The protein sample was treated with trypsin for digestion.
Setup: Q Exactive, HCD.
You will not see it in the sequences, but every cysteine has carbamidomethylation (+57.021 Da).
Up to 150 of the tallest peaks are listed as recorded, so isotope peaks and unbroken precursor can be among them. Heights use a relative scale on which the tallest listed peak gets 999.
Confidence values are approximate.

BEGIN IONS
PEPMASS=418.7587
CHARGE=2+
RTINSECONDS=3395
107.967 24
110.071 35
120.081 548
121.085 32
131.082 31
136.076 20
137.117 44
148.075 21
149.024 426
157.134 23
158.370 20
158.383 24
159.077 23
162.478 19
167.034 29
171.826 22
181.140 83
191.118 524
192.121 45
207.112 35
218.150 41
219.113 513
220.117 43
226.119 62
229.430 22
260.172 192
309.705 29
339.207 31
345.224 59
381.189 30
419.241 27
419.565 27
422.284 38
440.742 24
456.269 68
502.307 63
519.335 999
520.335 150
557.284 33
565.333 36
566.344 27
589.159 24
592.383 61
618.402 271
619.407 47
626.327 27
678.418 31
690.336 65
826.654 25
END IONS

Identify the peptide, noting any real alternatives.
AFVPQLR(+6)
Probability correct: 0.95

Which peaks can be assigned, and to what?
F immonium = 120.08, F immonium 13C = 121.09, y(1) = 181.14, a(2) = 191.12, a(2) 13C = 192.12, b(2) = 219.11, b(2) 13C = 220.12, internal PQ = 226.12, y(4)++ = 260.17, y(5)++ = 309.71, y(3) = 422.28, y(4)-NH3 = 502.31, y(4) = 519.34, y(4) 13C = 520.34, y(5) = 618.40, y(5) 13C = 619.41